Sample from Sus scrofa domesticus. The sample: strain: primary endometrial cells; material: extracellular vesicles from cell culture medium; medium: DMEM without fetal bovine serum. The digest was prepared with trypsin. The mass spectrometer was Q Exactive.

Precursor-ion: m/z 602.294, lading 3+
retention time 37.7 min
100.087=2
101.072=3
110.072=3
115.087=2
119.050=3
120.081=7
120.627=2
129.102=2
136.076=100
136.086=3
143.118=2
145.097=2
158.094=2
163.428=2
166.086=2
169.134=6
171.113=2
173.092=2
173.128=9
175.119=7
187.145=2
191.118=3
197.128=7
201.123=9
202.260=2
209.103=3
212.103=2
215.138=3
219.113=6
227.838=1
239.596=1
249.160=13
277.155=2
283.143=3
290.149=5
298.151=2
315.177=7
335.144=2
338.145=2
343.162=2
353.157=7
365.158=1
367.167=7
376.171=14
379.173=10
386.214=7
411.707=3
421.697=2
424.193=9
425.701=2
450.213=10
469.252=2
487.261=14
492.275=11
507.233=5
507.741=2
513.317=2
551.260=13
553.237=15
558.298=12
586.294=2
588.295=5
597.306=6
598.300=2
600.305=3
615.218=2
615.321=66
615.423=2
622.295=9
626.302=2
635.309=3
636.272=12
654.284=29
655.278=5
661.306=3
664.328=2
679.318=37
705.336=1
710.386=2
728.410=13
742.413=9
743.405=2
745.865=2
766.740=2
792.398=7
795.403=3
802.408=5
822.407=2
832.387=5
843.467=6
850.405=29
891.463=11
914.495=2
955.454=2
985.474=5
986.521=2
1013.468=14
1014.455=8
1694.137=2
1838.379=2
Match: SQHAETPVYLGATAGM[Oxidation]R (prob. 0.99)
Mods: oxidation on M16
Formula: C76H121N23O26S
Monoisotopic mass: 1803.8574 Da
Matched intensity: 73%
Backbone bonds with an ion: 13 of 16
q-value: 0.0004
What each peak is:
  101.07 imm Q
  110.07 imm H
  136.08 imm Y
  143.12 internal LG-CO
  145.10 internal AT-CO
  158.09 y1-NH3
  169.13 internal PV-CO
  171.11 internal LG
  173.09 internal AT
  175.12 y1
  197.13 internal PV
  209.10 internal HA
  249.16 internal YL-CO
  277.16 internal YL
  315.18 y3-CH4SO
  335.14 b3-H2O
  338.15 internal HAE
  353.16 b3
  367.17 b7-H2O++
  376.17 b7++
  379.17 y3
  386.21 y4-CH4SO
  424.19 b4
  425.70 b8++
  450.21 y4
  487.26 y5-CH4SO
  507.23 b9++
  551.26 y5
  553.24 b5
  558.30 y6-CH4SO
  615.32 y7-CH4SO
  622.30 y6
  636.27 b6-H2O
  654.28 b6
  661.31 y7-H2O
  679.32 y7
  705.34 b14-NH3++
  792.40 y8
  822.41 a8
  832.39 b8-H2O
  850.41 b8
  891.46 y9-CH4SO
  985.47 a9
  1013.47 b9